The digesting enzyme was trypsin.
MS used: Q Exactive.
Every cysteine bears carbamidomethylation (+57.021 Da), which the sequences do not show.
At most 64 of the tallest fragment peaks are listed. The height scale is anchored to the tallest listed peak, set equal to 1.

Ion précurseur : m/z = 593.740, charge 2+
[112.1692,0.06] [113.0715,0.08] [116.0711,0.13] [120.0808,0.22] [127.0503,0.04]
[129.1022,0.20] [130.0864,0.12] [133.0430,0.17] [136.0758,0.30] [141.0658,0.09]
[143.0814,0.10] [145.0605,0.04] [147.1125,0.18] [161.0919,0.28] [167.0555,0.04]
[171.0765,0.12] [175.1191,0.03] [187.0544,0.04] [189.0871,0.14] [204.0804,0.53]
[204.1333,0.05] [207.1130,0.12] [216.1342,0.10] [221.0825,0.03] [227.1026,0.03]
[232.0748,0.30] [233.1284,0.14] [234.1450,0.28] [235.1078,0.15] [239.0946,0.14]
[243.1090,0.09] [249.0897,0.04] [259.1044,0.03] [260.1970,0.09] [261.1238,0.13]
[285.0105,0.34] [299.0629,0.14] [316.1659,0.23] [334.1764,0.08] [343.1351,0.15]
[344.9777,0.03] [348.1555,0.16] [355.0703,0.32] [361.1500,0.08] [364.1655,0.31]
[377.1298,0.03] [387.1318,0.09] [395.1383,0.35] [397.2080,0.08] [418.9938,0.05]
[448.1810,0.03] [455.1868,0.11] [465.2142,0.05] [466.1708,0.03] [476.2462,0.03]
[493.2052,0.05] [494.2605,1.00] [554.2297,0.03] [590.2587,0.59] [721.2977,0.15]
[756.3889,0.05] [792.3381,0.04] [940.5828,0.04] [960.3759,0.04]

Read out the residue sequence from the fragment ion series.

Precursor m/z = 593.740, charge = 2+, neutral mass = 1185.465 Da.

y ions, from the C-terminus, starting at water plus a proton (19.018):
y1 147.1125: +128.0947 = K
y2 204.1333: +57.0208 = G
y3 364.1655: +160.0322 = C(+57.02)
y4 493.2052: +129.0397 = E
y5 590.2587: +97.0535 = P
y6 721.2977: +131.0390 = M
y7 792.3381: +71.0404 = A
From the final y ion to the full peptide (MH+): 394.13 = a gap, left open

Reading from the N-terminal end, the b series starts at a proton (1.007):
b2 232.0748: +231.0675 = possibly A + C(+57.02)
b3 395.1383: +163.0635 = Y
b4 466.1708: +71.0325 = A

Together the steps give <gap 231.0675>YAMPECGK, with each open stretch written as its mass.

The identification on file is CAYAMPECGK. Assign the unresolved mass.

231.0675: C[+57.0215]A, 231.068 by calculation
The whole peptide comes to 1185.462 Da, against 1185.465 measured.

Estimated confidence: 0.99
Matched peaks: y1 = 147.11, y2 = 204.13, y3 = 364.17, y4 = 493.21, y5 = 590.26, y6 = 721.30, y6++ = 361.15, y7 = 792.34, b2 = 232.07, b3 = 395.14, b4 = 466.17, y1-H2O = 129.10, y1-NH3 = 130.09, b3-H2O = 377.13, a1 = 133.04, a2 = 204.08, int. PEC = 387.13, immonium Y = 136.08